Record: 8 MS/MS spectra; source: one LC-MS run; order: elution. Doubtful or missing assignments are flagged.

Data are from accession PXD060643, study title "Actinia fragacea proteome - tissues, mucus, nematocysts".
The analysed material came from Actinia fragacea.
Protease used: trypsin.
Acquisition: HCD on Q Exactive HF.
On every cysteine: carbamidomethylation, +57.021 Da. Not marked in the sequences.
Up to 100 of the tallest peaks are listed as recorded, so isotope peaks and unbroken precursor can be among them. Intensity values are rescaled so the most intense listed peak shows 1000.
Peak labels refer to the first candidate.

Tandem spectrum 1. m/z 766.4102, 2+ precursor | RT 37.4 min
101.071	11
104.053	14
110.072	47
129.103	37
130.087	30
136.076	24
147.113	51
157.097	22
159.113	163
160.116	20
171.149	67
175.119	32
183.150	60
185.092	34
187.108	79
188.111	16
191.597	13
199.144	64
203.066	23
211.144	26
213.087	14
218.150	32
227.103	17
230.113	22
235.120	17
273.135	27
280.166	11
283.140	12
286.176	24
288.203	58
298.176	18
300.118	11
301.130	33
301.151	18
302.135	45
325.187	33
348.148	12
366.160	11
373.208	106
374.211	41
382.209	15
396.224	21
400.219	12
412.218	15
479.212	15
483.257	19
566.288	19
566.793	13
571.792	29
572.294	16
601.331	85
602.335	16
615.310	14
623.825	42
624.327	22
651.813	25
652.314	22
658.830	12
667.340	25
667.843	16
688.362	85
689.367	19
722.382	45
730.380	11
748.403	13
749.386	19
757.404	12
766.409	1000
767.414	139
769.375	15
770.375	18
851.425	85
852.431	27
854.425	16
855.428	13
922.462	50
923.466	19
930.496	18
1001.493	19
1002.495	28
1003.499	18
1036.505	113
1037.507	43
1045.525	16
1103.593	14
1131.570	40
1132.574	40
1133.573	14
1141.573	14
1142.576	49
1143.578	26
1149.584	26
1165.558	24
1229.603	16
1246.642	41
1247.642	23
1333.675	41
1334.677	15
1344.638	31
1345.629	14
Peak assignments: y1+ at 147.113, y6+ at 601.331, y7+ at 688.362, y8+ at 851.425, y9+ at 922.462, y10+ at 1036.505, y11+ at 1149.584, y12+ at 1246.642, y12++ at 623.825, y13+ at 1333.675, y13++ at 667.340, b2+ at 199.144, b3+ at 286.176, y1-H2O+ at 129.103, y1-NH3+ at 130.087, y4-NH3+ at 400.219, y11-H2O+ at 1131.570, y11-H2O++ at 566.288, y12-NH3++ at 615.310, y13-NH3++ at 658.830, a2+ at 171.149, parent-H2O++ at 757.404, parent++ at 766.409, internal SPL-H2O at 280.166, internal SPL at 298.176, internal PLN at 325.187, internal PLNA at 396.224, internal SPLN at 412.218, Y immonium at 136.076, y11-H2O++ isotope at 566.793, y6+ isotope at 602.335, y12++ isotope at 624.327, y13++ isotope at 667.843, y7+ isotope at 689.367, y8+ isotope at 852.431, y9+ isotope at 923.466, y10+ isotope at 1037.507, y11-H2O+ isotope at 1132.574, y11-H2O+ 2nd isotope at 1133.573, y12+ isotope at 1247.642, y13+ isotope at 1334.677
Potential peptides:
1. VVSPLNAYSPSGNVK | moderate
Precursor neutral mass: 1530.806 Da

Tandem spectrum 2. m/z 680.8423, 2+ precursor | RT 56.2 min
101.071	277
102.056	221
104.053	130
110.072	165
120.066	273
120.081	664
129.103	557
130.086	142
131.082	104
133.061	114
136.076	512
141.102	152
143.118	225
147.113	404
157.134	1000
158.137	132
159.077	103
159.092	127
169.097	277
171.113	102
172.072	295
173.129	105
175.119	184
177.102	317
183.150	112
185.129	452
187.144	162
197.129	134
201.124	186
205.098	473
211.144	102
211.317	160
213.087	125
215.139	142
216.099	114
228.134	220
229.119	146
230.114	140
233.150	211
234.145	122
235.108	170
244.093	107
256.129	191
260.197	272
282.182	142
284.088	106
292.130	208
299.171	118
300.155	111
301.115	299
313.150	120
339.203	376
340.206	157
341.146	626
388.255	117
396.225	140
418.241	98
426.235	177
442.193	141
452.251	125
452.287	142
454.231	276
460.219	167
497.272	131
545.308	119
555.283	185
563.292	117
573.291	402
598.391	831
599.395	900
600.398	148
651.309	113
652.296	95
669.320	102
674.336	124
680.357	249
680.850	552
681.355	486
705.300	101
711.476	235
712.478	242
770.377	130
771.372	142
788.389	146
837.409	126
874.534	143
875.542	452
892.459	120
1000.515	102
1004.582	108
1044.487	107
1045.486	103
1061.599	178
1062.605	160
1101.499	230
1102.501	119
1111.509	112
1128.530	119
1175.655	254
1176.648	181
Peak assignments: y1+ at 120.066, y2+ at 233.150, y5+ at 573.291, y6+ at 674.336, b2+ at 205.098, b3+ at 292.130, b5+ at 460.219, b8+ at 788.389, b11+ at 1128.530, y1-H2O+ at 102.056, y2-H2O+ at 215.139, b8-H2O+ at 770.377, b8-NH3+ at 771.372, b11-NH3+ at 1111.509, a2+ at 177.102, Q immonium at 101.071, F immonium at 120.081
Potential peptides:
1. GFSPAINTPDQIT | very high
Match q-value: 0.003; Precursor neutral mass: 1359.670 Da

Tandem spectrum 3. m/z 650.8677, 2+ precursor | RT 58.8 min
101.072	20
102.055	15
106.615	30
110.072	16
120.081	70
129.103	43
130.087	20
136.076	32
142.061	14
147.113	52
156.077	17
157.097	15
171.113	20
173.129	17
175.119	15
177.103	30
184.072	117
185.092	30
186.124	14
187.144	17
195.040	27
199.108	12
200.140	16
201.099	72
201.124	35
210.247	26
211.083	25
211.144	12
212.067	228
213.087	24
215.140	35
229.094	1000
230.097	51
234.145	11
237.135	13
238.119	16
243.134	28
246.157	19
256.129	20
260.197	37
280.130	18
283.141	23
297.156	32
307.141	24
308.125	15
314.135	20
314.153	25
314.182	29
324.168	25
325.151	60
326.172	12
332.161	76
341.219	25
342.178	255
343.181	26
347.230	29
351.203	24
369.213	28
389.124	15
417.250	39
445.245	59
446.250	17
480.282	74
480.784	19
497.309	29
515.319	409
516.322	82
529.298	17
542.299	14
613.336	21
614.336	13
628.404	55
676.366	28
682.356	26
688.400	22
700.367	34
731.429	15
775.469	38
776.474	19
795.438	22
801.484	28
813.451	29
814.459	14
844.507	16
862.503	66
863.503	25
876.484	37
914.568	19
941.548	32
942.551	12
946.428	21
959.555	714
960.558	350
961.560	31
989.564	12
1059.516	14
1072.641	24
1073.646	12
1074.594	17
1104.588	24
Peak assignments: y1+ at 147.113, y2+ at 260.197, y3+ at 347.230, y5+ at 515.319, y6+ at 628.404, y7+ at 775.469, y8+ at 862.503, y9+ at 959.555, y9++ at 480.282, y10+ at 1072.641, b2+ at 229.094, b3+ at 342.178, y1-H2O+ at 129.103, y1-NH3+ at 130.087, y5-H2O+ at 497.309, y9-H2O+ at 941.548, b2-H2O+ at 211.083, b2-NH3+ at 212.067, b3-H2O+ at 324.168, b3-NH3+ at 325.151, a2+ at 201.099, a3+ at 314.182, internal PS-CO at 157.097, internal SL-CO at 173.129, internal PS at 185.092, internal SL at 201.124, internal IP at 211.144, internal PAS-H2O at 238.119, internal PAS at 256.129, internal PSF at 332.161, internal LPAS at 369.213, internal IPSF at 445.245, internal PSFLP at 542.299, internal PSFLPA at 613.336, F immonium at 120.081, b2+ isotope at 230.097, b3+ isotope at 343.181, internal IPSF isotope at 446.250, y9++ isotope at 480.784, y5+ isotope at 516.322, internal PSFLPA isotope at 614.336, y7+ isotope at 776.474, y8+ isotope at 863.503, y9-H2O+ isotope at 942.551, y9+ isotope at 960.558, y9+ 2nd isotope at 961.560, y10+ isotope at 1073.646
Potential peptides:
1. NNIPSFLPASLK | very high
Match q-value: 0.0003; Precursor neutral mass: 1299.721 Da

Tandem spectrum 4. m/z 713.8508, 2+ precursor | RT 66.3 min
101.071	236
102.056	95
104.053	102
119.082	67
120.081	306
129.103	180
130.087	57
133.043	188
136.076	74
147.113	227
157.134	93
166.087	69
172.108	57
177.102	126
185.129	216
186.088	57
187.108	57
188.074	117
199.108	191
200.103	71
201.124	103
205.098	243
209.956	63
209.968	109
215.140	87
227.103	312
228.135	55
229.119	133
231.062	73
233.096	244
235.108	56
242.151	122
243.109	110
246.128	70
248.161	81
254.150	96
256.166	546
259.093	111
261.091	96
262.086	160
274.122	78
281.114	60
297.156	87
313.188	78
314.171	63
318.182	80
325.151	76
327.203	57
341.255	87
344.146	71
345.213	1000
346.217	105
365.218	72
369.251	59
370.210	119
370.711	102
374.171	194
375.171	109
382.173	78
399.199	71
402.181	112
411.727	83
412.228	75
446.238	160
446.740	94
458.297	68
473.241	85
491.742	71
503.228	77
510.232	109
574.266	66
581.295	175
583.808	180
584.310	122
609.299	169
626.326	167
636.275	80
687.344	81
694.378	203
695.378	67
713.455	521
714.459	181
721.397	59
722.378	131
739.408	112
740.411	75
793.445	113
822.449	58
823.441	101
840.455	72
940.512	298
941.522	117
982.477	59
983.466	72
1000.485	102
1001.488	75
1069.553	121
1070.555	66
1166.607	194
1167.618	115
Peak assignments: y1+ at 147.113, y3+ at 365.218, y5+ at 581.295, y6+ at 694.378, y7+ at 793.445, y8+ at 940.512, y9+ at 1069.553, y10+ at 1166.607, y10++ at 583.808, b2+ at 261.091, y1-H2O+ at 129.103, y1-NH3+ at 130.087, y2-NH3+ at 201.124, a2+ at 233.096, internal PEF at 374.171, internal PEFV at 473.241, E immonium at 102.056, M immonium at 104.053, F immonium at 120.081, internal PEF isotope at 375.171, y10++ isotope at 584.310, y6+ isotope at 695.378, y8+ isotope at 941.522, y9+ isotope at 1070.555, y10+ isotope at 1167.618
Potential peptides:
1. MEPEFVITDFAK | very high
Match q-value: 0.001; Precursor neutral mass: 1425.687 Da

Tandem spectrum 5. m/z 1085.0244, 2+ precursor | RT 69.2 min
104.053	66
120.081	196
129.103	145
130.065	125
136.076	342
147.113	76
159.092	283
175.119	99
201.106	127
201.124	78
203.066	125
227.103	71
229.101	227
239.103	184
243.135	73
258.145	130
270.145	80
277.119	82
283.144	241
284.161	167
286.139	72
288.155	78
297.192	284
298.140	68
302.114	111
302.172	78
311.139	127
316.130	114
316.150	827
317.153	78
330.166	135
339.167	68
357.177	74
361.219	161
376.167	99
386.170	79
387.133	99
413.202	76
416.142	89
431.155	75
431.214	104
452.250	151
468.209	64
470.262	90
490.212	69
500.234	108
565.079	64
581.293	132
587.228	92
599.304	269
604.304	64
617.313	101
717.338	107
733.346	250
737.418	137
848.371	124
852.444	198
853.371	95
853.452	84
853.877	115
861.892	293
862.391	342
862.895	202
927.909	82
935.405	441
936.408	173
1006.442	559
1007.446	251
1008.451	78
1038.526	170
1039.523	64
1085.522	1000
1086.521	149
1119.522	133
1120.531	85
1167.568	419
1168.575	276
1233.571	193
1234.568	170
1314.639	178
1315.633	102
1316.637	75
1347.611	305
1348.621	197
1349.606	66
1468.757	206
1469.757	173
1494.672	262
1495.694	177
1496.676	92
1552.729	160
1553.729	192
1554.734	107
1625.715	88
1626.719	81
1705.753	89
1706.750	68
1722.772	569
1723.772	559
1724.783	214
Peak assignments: y2+ at 239.103, y3+ at 386.170, y13+ at 1552.729, b3+ at 302.172, b4+ at 431.214, b6+ at 617.313, b14+ at 1468.757, b3-H2O+ at 284.161, b4-H2O+ at 413.202, b5-H2O+ at 500.234, b6-H2O+ at 599.304, F immonium at 120.081, Y immonium at 136.076, W immonium at 159.092, b14+ isotope at 1469.757, y13+ isotope at 1553.729, y13+ 2nd isotope at 1554.734
Potential peptides:
1. TSLESVPAKPETIDWEFYG | high
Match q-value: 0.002; Precursor neutral mass: 2168.034 Da

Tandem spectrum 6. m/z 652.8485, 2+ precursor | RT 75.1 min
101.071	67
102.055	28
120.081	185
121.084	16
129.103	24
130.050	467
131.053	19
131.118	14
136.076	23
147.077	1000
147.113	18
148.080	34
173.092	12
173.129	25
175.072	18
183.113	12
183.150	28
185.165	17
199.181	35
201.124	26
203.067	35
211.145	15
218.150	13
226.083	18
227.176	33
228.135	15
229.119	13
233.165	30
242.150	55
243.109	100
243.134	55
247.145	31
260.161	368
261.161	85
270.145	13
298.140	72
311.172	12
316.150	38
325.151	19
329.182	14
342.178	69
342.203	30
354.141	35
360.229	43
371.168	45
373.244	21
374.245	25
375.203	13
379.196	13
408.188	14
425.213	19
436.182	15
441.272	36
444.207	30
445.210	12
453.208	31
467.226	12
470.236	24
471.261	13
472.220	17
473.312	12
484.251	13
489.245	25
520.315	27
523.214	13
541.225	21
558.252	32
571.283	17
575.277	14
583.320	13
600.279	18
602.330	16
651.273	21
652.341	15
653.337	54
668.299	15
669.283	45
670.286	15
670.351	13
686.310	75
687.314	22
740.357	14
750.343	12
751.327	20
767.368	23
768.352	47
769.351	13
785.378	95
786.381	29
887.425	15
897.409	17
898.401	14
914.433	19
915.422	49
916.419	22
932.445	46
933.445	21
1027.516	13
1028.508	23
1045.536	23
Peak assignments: y1+ at 147.077, y2+ at 260.161, y3+ at 373.244, y4+ at 520.315, b2+ at 203.067, b3+ at 316.150, b4+ at 444.207, b5+ at 558.252, b6+ at 686.310, b7+ at 785.378, b8+ at 932.445, b9+ at 1045.536, y1-NH3+ at 130.050, y2-H2O+ at 242.150, y2-NH3+ at 243.134, b3-H2O+ at 298.140, b5-NH3+ at 541.225, b6-H2O+ at 668.299, b6-NH3+ at 669.283, b7-H2O+ at 767.368, b7-NH3+ at 768.352, b8-H2O+ at 914.433, b8-NH3+ at 915.422, b9-H2O+ at 1027.516, b9-NH3+ at 1028.508, a2+ at 175.072, internal SL-CO at 173.129, internal SL-H2O at 183.113, internal LL-CO at 199.181, internal SL at 201.124, internal LL at 227.176, internal QV at 228.135, internal FL-CO at 233.165, internal QN at 243.109, internal VF at 247.145, internal FL at 261.161, internal SLQ-H2O at 311.172, internal SLQ at 329.182, internal NQV at 342.178, internal VFL at 360.229, internal QNQ at 371.168, internal FLL at 374.245, internal QVF at 375.203, internal QNQV at 470.236, internal VFLL at 473.312, internal LQNQ at 484.251, internal NQVF at 489.245, Q immonium at 101.071, F immonium at 120.081, F immonium isotope at 121.084, y1-NH3+ isotope at 131.053, y1+ isotope at 148.080, b4+ isotope at 445.210, b6-NH3+ isotope at 670.286, b6+ isotope at 687.314, b7-NH3+ isotope at 769.351, b7+ isotope at 786.381, b8-NH3+ isotope at 916.419, b8+ isotope at 933.445
Potential peptides:
1. DSLQNQVFLLQ | very high
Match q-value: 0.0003; Precursor neutral mass: 1303.682 Da

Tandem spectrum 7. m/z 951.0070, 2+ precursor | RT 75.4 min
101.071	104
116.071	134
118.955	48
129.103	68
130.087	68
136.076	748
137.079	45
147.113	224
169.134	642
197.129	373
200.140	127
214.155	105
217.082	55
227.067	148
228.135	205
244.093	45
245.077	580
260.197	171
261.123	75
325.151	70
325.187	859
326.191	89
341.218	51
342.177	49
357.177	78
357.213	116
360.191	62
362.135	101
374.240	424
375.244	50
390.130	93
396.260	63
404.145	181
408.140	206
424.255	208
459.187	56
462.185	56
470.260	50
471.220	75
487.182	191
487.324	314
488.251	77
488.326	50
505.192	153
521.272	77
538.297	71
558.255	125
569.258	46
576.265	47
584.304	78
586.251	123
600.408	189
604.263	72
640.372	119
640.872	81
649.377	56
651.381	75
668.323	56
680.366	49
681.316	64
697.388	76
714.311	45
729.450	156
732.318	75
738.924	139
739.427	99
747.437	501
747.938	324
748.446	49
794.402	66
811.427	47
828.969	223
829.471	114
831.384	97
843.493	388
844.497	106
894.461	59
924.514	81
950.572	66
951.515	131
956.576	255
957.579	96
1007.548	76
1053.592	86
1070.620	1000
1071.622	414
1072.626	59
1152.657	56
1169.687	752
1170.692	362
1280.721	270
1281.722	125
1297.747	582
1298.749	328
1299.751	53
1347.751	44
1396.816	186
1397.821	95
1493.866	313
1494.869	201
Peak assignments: y1+ at 147.113, y2+ at 260.197, y3+ at 374.240, y4+ at 487.324, y5+ at 600.408, y6+ at 729.450, y7+ at 843.493, y8+ at 956.576, y9+ at 1070.620, y10+ at 1169.687, y11+ at 1297.747, y11++ at 649.377, y12+ at 1396.816, y13+ at 1493.866, y13++ at 747.437, y14++ at 828.969, b2+ at 245.077, b3+ at 408.140, b4+ at 505.192, b5+ at 604.263, b6+ at 732.318, b7+ at 831.384, y1-H2O+ at 129.103, y1-NH3+ at 130.087, y3-NH3+ at 357.213, y9-NH3+ at 1053.592, y10-NH3+ at 1152.657, y11-NH3+ at 1280.721, y11-H2O++ at 640.372, y13-NH3++ at 738.924, b2-H2O+ at 227.067, b3-H2O+ at 390.130, b4-H2O+ at 487.182, b5-H2O+ at 586.251, b6-H2O+ at 714.311, a2+ at 217.082, a5+ at 576.265, internal PV-CO at 169.134, internal PV at 197.129, internal VQ-CO at 200.140, internal VQ at 228.135, internal NE at 244.093, internal YP at 261.123, internal PVQ at 325.187, internal LLN at 341.218, internal QVN at 342.177, internal LNE at 357.177, internal YPV at 360.191, internal PVQV at 424.255, internal LNEL at 470.260, internal NLNE at 471.220, internal YPVQ at 488.251, internal PVQVN at 538.297, internal PVQVNL at 651.381, Q immonium at 101.071, Y immonium at 136.076, Y immonium isotope at 137.079, internal PVQ isotope at 326.191, y3+ isotope at 375.244, y4+ isotope at 488.326, y11-H2O++ isotope at 640.872, y13-NH3++ isotope at 739.427, y13++ isotope at 747.938, y13++ 2nd isotope at 748.446, y14++ isotope at 829.471, y7+ isotope at 844.497, y8+ isotope at 957.579, y9+ isotope at 1071.622, y9+ 2nd isotope at 1072.626, y10+ isotope at 1170.692, y11-NH3+ isotope at 1281.722, y11+ isotope at 1298.749, y11+ 2nd isotope at 1299.751, y12+ isotope at 1397.821, y13+ isotope at 1494.869
Potential peptides:
1. EDYPVQVNLNELLNIK | very high
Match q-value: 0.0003; Precursor neutral mass: 1899.999 Da

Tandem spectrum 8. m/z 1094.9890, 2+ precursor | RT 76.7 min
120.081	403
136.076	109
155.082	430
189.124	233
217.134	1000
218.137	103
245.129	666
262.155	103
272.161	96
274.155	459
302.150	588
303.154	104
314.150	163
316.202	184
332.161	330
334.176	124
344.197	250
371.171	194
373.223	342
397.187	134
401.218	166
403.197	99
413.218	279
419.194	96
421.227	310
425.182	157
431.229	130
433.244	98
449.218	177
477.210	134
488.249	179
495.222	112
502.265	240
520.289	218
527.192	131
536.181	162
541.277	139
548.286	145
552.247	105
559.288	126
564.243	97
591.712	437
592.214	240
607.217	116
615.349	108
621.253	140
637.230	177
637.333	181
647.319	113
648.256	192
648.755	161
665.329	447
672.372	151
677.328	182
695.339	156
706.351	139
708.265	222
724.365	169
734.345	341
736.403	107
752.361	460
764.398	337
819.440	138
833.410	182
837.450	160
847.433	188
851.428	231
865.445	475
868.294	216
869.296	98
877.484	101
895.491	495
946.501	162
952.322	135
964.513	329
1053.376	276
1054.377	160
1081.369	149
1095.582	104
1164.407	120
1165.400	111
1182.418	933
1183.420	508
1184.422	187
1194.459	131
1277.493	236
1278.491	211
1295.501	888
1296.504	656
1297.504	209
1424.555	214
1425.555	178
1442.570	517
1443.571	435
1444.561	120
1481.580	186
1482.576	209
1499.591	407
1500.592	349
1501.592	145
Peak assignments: y2+ at 189.124, b5+ at 637.230, b6+ at 708.265, b7+ at 868.294, b9+ at 1053.376, b10+ at 1182.418, b11+ at 1295.501, b12+ at 1442.570, b13+ at 1499.591, y7-H2O+ at 672.372, b10-H2O+ at 1164.407, b11-H2O+ at 1277.493, b12-H2O+ at 1424.555, b13-H2O+ at 1481.580, b13-NH3+ at 1482.576, a3+ at 334.176, internal SAI at 272.161, internal FGP at 302.150, internal PFV at 344.197, internal GPFV at 401.218, internal PFVS at 431.229, internal FGPF at 449.218, internal PFVSA at 502.265, internal PYCD at 536.181, internal PYCDA at 607.217, internal PFVSAI at 615.349, F immonium at 120.081, Y immonium at 136.076, internal FGP isotope at 303.154, b7+ isotope at 869.296, b9+ isotope at 1054.377, b10-H2O+ isotope at 1165.400, b10+ isotope at 1183.420, b10+ 2nd isotope at 1184.422, b11-H2O+ isotope at 1278.491, b11+ isotope at 1296.504, b11+ 2nd isotope at 1297.504, b12-H2O+ isotope at 1425.555, b12+ isotope at 1443.571, b13+ isotope at 1500.592, b13+ 2nd isotope at 1501.592
Potential peptides:
1. TPYCDACGQEIFGPFVSAIG | very high
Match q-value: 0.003; Precursor neutral mass: 2187.963 Da